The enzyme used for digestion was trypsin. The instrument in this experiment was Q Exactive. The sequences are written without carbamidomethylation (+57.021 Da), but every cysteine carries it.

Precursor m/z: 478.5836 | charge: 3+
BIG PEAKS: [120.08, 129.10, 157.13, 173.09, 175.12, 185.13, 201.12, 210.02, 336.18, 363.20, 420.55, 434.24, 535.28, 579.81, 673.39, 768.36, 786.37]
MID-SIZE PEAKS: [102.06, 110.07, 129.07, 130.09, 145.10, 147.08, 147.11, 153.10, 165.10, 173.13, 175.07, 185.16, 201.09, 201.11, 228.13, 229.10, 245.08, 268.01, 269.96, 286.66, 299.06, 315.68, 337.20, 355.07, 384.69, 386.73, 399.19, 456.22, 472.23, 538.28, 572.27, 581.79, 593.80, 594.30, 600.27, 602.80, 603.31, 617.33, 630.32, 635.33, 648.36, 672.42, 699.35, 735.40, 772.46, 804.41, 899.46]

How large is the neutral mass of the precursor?
The neutral mass is 1432.729 Da, from (m/z − 1.00728) × 3.

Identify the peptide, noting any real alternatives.
AEDRQVSITASTR (very high, 99%)

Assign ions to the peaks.
m/z 102.06: immonium E
m/z 173.09: a2
m/z 175.12: y1
m/z 201.09: b2
m/z 315.68: y6-H2O 2+
m/z 363.20: y3
m/z 384.69: b7-H2O 2+
m/z 434.24: y4
m/z 535.28: y5
m/z 600.27: b5
m/z 617.33: y11 2+
m/z 630.32: b12 2+
m/z 648.36: y6
m/z 699.35: b6
m/z 735.40: y7
m/z 768.36: b7-H2O
m/z 786.37: b7
m/z 899.46: b8

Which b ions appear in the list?
b2, b5, b6, b7, b8 and b12.

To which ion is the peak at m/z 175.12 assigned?
What appears at m/z 175.12 is y1, namely the last residue (R), charge 1+.